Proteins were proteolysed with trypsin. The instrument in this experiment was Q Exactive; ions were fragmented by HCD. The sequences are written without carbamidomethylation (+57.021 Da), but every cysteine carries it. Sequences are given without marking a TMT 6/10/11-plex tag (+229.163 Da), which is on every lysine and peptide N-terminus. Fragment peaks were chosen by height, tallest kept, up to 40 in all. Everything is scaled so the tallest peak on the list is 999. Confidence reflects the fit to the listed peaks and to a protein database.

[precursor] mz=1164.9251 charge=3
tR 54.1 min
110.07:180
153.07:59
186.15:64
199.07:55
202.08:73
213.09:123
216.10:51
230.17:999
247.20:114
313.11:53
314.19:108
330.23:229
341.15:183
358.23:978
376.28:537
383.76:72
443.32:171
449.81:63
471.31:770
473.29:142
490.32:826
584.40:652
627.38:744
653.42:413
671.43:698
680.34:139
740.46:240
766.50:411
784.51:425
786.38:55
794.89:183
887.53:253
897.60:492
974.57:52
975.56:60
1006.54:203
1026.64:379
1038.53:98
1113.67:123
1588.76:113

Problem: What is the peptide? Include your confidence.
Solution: QIISILESM[+15.9949]SNDTNLPDQCNSFLHNK
ID confidence: confident, 99%

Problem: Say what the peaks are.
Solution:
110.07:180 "imm H"
153.07:59 "none"
186.15:64 "none"
199.07:55 "none"
202.08:73 "int. SN"
213.09:123 "int. PD"
216.10:51 "int. TN"
230.17:999 "tag ion"
247.20:114 "none"
313.11:53 "none"
314.19:108 "y3++"
330.23:229 "a1+"
341.15:183 "int. PDQ"
358.23:978 "b1+"
376.28:537 "y1+"
383.76:72 "none"
443.32:171 "a2+"
449.81:63 "none"
471.31:770 "b2+"
473.29:142 "y2-NH3+"
490.32:826 "y2+"
584.40:652 "b3+"
627.38:744 "y3+"
653.42:413 "b4-H2O+"
671.43:698 "b4+"
680.34:139 "y9-NH3++"
740.46:240 "y4+"
766.50:411 "b5-H2O+"
784.51:425 "b5+"
786.38:55 "y11-NH3++"
794.89:183 "y11++"
887.53:253 "y5+"
897.60:492 "b6+"
974.57:52 "y6+"
975.56:60 "none"
1006.54:203 "none"
1026.64:379 "b7+"
1038.53:98 "none"
1113.67:123 "b8+"
1588.76:113 "y11+"